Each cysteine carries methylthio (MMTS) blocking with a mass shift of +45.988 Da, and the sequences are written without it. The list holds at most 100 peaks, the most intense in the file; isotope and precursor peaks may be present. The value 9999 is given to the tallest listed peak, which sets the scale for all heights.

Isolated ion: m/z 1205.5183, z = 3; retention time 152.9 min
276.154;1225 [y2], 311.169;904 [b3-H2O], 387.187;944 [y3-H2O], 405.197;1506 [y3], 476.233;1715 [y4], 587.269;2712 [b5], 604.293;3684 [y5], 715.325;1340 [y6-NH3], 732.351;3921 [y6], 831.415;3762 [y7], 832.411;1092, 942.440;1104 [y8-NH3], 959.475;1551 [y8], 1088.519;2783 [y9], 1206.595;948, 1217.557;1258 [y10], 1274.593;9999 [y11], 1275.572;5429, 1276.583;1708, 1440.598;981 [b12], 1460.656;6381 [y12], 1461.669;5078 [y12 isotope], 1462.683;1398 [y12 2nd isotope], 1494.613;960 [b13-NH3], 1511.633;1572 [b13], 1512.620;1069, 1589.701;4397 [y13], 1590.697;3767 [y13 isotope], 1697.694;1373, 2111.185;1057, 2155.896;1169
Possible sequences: {"NLTEESDVWDHNAWDNVEWGEEQVQQAEEK": 0.99}
Modifications: none
Calculated mass: 3613.5506 Da
Error: -4.8 ppm
Matched intensity: 82%
Protein match: tRNA(Thr) (cytosine(32)-N(3))-methyltransferase (ABP140, Q08641)
Residues: 345-374
Species: Saccharomyces cerevisiae
Measured neutral mass: 3613.533 Da

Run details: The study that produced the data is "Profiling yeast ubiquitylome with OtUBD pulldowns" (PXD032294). The sample was sourced from Saccharomyces cerevisiae. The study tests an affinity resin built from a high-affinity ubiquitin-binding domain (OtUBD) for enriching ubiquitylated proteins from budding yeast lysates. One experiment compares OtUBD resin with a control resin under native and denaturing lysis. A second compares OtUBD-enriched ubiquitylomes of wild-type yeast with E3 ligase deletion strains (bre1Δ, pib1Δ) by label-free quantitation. Sample conditions: material: whole cell lysate, affinity pulldown eluate; medium: YPD; time: mid-exponential phase. Digestion was done with trypsin. Tandem mass spectra were obtained on Q Exactive.